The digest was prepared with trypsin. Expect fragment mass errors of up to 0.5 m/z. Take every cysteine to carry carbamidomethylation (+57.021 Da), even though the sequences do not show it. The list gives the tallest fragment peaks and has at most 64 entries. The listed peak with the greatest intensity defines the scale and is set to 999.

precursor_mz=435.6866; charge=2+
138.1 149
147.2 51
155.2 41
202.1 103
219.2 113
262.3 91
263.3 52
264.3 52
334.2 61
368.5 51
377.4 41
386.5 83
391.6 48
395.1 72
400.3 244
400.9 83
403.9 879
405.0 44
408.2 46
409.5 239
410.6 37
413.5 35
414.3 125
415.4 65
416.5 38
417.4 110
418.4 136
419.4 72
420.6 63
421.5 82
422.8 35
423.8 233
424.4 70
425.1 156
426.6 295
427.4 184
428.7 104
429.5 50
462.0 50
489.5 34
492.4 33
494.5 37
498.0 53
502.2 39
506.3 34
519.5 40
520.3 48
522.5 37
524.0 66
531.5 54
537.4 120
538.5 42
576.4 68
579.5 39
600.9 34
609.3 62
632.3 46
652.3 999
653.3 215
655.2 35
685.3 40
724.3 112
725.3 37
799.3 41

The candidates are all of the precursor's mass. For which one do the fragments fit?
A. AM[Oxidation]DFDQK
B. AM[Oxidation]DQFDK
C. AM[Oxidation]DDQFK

Result: B, AM[Oxidation]DQFDK. How many b and y ions match? 8 for A, 12 for B and 8 for C.

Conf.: high, 99%
Peak labels: 147.2: y1 | 262.3: y2 | 409.5: y3 | 537.4: y4 | 652.3: y5 | 799.3: y6 | 400.3: y6^2 | 219.2: b2 | 334.2: b3 | 609.3: b5 | 724.3: b6 | 520.3: y4-NH3 | 426.6: prec-H2O^2 | 410.6: y3 iso1 | 538.5: y4 iso1 | 653.3: y5 iso1 | 725.3: b6 iso1